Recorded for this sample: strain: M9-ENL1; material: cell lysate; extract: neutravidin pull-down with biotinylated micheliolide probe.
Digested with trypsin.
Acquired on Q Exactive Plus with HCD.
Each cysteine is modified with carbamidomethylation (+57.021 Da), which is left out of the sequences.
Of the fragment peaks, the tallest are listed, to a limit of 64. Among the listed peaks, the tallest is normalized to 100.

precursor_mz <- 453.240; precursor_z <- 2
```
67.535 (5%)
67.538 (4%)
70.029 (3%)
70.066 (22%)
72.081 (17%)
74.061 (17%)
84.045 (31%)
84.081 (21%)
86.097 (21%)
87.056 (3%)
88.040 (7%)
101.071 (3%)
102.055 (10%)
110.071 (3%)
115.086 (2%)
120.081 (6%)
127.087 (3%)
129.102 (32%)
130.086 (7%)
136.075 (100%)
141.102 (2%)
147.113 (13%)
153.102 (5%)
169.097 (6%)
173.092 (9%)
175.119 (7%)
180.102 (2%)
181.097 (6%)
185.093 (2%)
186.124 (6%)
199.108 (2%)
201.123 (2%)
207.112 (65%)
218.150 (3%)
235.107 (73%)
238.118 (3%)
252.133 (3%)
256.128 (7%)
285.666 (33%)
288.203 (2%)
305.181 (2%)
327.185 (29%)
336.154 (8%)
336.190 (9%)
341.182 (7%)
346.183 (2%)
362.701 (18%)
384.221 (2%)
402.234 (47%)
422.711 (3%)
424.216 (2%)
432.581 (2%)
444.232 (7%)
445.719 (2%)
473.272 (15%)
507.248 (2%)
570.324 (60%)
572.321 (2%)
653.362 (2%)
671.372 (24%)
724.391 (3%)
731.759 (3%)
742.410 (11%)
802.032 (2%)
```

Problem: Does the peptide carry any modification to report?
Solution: None to report.

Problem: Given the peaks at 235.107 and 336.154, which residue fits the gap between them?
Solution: The gap comes to 101.047. The residue that fits is threonine (T), residue mass 101.048.

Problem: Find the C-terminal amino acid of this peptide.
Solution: K, that is, lysine.

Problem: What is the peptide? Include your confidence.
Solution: YATPAPSAK [high]

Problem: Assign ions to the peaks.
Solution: 70.07 = imm(P); 74.06 = imm(T); 84.08 = imm(K-NH3); 129.10 = y1-H2O; 130.09 = y1-NH3; 136.08 = imm(Y); 141.10 = int(PA-CO); 147.11 = y1; 169.10 = int(PA); 173.09 = int(AT); 181.10 = int(TP-H2O); 185.09 = int(PS); 199.11 = int(TP); 201.12 = y2-NH3; 207.11 = a2; 218.15 = y2; 235.11 = b2; 238.12 = int(APS-H2O); 256.13 = int(APS); 285.67 = y6++; 305.18 = y3; 327.19 = y7-H2O++; 336.15 = b3; 336.19 = y7++; 341.18 = int(ATPA); 362.70 = y8-H2O++; 384.22 = y4-H2O; 402.23 = y4; 424.22 = int(PAPSA); 444.23 = p-H2O++; 473.27 = y5; 570.32 = y6; 653.36 = y7-H2O; 671.37 = y7; 724.39 = y8-H2O; 742.41 = y8

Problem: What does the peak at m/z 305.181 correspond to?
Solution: The ion at m/z 305.181 is y3, corresponding to the last 3 residues (SAK), charge 1+.